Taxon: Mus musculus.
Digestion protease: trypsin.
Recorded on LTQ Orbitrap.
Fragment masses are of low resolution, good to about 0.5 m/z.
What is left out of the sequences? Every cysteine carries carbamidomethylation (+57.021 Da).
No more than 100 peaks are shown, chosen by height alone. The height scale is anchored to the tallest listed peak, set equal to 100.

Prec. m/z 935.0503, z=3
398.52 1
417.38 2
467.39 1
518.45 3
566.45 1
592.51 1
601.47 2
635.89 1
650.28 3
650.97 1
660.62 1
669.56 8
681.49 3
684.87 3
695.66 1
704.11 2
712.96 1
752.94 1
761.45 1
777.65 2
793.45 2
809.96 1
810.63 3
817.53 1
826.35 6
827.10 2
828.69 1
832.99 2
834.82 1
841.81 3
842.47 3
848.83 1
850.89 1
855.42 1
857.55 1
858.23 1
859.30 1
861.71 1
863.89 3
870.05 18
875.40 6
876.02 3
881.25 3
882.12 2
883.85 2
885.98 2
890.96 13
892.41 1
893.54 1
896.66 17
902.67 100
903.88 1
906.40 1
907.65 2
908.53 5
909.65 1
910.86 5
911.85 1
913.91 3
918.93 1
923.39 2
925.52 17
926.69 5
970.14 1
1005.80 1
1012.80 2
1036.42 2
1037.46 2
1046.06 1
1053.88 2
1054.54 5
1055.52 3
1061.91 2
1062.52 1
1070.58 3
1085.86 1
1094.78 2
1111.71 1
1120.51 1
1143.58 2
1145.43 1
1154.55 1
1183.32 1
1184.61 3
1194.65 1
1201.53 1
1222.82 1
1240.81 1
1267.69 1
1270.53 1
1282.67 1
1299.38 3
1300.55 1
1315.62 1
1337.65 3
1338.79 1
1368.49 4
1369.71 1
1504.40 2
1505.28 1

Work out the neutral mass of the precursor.
The expression (m/z − 1.00728) × 3 evaluates to 2802.129 Da.

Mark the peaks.
* 518.45 = y5
* 681.49 = y6 +Y
* 925.52 = y8 +PF
* 1054.54 = y9 +E
* 1337.65 = y12 +PGE
* 669.56 = y12²⁺
* 1070.58 = y18²⁺
* 793.45 = b6
* 1184.61 = b9 +DEM[Oxidation]
* 650.28 = b10²⁺ +D
* 601.47 = b10-H3PO4²⁺
* 684.87 = b11-H3PO4²⁺
* 826.35 = b14-H3PO4²⁺
* 890.96 = b15-H3PO4²⁺
* 902.67 = precursor-H3PO4³⁺
* 926.69 = y8 13C
* 1055.52 = y9 13C
* 1338.79 = y12 13C

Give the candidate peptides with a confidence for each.
  RLKS[Phospho]VEDEM[Oxidation]DS[Phospho]PGEEPFYTGQGR [0.99]

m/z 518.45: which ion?
The peak at m/z 518.45 is assigned to y5, which represents the last 5 residues (TGQGR), charge 1+.